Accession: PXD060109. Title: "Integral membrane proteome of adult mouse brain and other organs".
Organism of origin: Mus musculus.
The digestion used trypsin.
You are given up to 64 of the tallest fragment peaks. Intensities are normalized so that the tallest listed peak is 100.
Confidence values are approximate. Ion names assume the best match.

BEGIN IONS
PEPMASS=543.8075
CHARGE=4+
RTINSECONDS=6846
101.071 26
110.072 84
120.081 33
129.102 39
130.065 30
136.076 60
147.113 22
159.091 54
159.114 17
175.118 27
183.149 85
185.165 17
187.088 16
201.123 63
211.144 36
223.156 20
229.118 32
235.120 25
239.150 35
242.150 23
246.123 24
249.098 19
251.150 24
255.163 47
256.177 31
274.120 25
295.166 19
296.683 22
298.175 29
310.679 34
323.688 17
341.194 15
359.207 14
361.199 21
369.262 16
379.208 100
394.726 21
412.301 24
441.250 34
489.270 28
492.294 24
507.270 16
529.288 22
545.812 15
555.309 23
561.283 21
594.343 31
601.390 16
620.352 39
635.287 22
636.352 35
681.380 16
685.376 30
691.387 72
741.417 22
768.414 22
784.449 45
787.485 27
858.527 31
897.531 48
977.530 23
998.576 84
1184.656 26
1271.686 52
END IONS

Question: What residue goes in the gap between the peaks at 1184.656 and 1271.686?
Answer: A residue mass of 87.032, that of serine (S), matches the observed gap of 87.030.

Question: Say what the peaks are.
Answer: {"y2": 295.166, "y5": 685.376, "y6": 784.449, "y7": 897.531, "y8": 998.576, "y9": 1184.656, "y10": 1271.686, "y10^2+": 636.352, "y12^2+": 741.417, "b2": 242.150, "b3": 379.208, "b4": 492.294, "b5": 620.352, "b5^2+": 310.679, "b6": 691.387, "b7^2+": 394.726, "y13-NH3^2+": 768.414, "b3-H2O": 361.199, "internal PL-CO": 183.149, "internal LS": 201.123, "internal PL": 211.144, "internal HI-CO": 223.156, "internal PH": 235.120, "internal SW-CO": 246.123, "internal HI": 251.150, "internal VR": 256.177, "internal SW": 274.120, "internal PLS": 298.175, "internal LVR": 369.262, "internal QHIQ": 507.270, "Imm-Q": 101.071, "Imm-H": 110.072, "Imm-Y": 136.076, "Imm-W": 159.091}

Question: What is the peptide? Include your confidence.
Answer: LQHIQAPLSWTLVRPHIY, 99%

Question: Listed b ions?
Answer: b2, b3, b4, b5, b6 and b7.

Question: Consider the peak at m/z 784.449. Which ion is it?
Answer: Assignment for m/z 784.449: y6, i.e. the last 6 residues (VRPHIY), charge 1+.